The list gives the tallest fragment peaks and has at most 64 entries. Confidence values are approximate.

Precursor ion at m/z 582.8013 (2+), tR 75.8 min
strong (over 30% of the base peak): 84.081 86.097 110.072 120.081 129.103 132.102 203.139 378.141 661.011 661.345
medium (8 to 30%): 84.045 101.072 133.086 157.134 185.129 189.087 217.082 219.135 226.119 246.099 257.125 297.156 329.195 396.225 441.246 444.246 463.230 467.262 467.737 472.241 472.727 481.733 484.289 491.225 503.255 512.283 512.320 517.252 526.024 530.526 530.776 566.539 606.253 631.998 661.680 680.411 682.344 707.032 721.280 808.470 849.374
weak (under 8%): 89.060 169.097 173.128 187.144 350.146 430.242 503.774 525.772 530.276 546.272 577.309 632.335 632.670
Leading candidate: [Gln->pyro-Glu]-QEHIDDKIAL (0.99)
Modified residues: cyclisation to pyroglutamate on the N-terminus | Elemental formula: C51H81N13O18 | Mass error: +5.0 ppm | Share of listed intensity explained: 45% | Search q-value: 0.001 | From protein: ATPase PAAT (PAAT, Q9H8K7) | Measured neutral mass: 1163.588 Da | Stretches of unproven order: Q1-H3
Fragment matches: 86.10: Imm-L/I, 110.07: Imm-H, 378.14: b3, 84.08: Imm-K-NH3, 203.14: y2, 132.10: y1, 101.07: Imm-Q, 849.37: b7, 721.28: b6, 84.05: a1, 472.73: b8-H2O++, 517.25: b9++, 185.13: y2-H2O, 491.23: b4, 606.25: b5, 463.23: a4, 481.73: b8++, 472.24: int(IDDK), 350.15: a3

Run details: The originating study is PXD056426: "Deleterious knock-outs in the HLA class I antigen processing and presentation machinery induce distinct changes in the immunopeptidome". Taxonomy: Homo sapiens. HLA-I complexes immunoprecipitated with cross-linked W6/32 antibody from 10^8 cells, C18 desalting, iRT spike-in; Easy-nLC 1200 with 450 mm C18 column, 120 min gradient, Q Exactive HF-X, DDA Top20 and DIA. The sample: strain: HAP1; material: cultured cells; extract: HLA class I immunopeptides (W6/32 immunoprecipitation). A protease was not used on the sample before the peptides were measured. Fragmented using HCD.